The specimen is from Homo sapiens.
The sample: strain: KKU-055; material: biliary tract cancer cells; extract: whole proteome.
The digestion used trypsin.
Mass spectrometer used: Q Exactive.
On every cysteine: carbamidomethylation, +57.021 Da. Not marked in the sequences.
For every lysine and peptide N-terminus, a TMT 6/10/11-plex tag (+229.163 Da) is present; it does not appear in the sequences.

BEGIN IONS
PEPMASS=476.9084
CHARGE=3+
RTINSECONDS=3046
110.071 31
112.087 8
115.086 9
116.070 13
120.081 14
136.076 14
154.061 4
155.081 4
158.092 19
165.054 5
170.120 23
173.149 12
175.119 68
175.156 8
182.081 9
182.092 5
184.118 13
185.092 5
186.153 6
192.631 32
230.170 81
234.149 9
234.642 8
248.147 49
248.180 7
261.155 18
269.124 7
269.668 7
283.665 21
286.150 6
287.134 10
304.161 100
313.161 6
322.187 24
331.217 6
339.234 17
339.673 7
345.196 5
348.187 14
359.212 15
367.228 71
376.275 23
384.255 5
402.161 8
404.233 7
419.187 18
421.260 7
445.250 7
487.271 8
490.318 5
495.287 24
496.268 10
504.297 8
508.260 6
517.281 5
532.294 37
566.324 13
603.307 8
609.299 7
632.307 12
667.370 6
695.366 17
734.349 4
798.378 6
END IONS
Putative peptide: HQAEMALN(deam)ER, 0.99
Mods: deamidation on N8
Formula: C56[13C]4H98N17[15N]O20S
Precursor mass error: +0.3 ppm
Cleavages seen: 8 of 9
From protein: SH2/SH3 adapter protein NCK1 (NCK1, P16333)
Taxon: Homo sapiens
Observed mass: 1427.703 Da
Residues whose order the peaks leave open: A6-L7
Peak annotations:
| m/z | ion |
|---|---|
| 304.161 | y2 |
| 230.170 | cleaved tag |
| 367.228 | b1 |
| 175.119 | y1 |
| 248.147 | b2²⁺ |
| 110.071 | imm(H) |
| 495.287 | b2 |
| 283.665 | b3²⁺ |
| 158.092 | y1-NH3 |
| 419.187 | y3 |
| 339.234 | a1 |
| 695.366 | b4 |
| 348.187 | b4²⁺ |
| 184.118 | b1²⁺ |
| 566.324 | b3 |
| 287.134 | y2-NH3 |
| 112.087 | imm(R-NH3) |
| 402.161 | y3-NH3 |
| 603.307 | y5 |
| 339.673 | b4-NH3²⁺ |
| 286.150 | y2-H2O |
| 667.370 | a4 |
| 734.349 | y6 |